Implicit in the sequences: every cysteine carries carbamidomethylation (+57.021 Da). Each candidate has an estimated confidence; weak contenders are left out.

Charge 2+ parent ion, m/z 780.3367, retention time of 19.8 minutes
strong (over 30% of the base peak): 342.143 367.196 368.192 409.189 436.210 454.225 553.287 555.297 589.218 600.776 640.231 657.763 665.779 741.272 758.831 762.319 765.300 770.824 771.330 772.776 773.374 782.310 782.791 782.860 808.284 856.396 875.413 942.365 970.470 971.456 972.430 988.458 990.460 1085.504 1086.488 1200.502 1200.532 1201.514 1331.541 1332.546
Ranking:
  EVMN[-17.0265]DNTGYVSGYK | speculative
Marked peaks: {"367.196": "y_3+", "454.225": "y_4+", "553.287": "y_5+", "773.374": "y_7+", "988.458": "y_9+", "1200.502": "y_11+", "1331.541": "y_12+", "436.210": "y_4-H2O+", "657.763": "y_12-NH3++", "342.143": "b_3-H2O+", "771.330": "parent-H2O++", "1332.546": "y_12+ 13C"}

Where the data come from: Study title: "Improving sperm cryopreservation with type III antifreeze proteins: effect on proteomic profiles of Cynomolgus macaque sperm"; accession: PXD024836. Recorded for this sample: organism: Macaca fascicularis; material: sperm. The enzyme used for digestion was trypsin. Run on timsTOF Pro.